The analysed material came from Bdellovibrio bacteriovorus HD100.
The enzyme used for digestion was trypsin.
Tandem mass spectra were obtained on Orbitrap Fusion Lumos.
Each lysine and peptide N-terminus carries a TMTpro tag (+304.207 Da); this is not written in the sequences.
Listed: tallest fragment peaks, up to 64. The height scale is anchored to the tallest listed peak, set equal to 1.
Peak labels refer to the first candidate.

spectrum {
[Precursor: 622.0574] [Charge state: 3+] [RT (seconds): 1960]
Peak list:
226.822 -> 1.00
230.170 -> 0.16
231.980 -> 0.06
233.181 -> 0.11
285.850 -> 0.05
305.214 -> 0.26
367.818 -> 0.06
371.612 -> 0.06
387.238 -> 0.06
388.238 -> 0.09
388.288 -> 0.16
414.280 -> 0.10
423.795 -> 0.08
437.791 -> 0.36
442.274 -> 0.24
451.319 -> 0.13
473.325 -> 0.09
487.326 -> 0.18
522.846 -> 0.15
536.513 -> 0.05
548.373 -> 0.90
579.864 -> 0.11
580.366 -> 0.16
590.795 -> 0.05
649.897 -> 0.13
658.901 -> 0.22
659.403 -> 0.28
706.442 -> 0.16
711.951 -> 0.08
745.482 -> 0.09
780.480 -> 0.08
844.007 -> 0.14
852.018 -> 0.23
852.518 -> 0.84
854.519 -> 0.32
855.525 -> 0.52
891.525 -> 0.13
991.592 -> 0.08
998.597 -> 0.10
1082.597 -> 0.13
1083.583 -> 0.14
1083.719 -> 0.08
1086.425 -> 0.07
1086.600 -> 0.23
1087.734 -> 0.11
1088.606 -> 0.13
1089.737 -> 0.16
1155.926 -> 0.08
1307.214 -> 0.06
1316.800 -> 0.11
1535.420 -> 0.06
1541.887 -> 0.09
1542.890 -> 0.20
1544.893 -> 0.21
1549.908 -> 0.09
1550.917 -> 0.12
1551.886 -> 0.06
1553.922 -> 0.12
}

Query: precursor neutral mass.
Result 1863.150 Da; calc: (m/z − 1.00728) × 3.

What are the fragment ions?
451.319 is y1, 548.373 is y2, 706.442 is y4, 891.525 is y6, 711.951 is y8²⁺, 442.274 is b1, 437.791 is b2²⁺, 487.326 is b3²⁺, 522.846 is b4²⁺, 579.864 is b5²⁺, 1316.800 is b7, 658.901 is b7²⁺, 649.897 is b7-H2O²⁺, 414.280 is a1, 305.214 is tag ion, 659.403 is b7²⁺ 13C

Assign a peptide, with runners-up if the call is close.
  HKVANSAPK (0.99)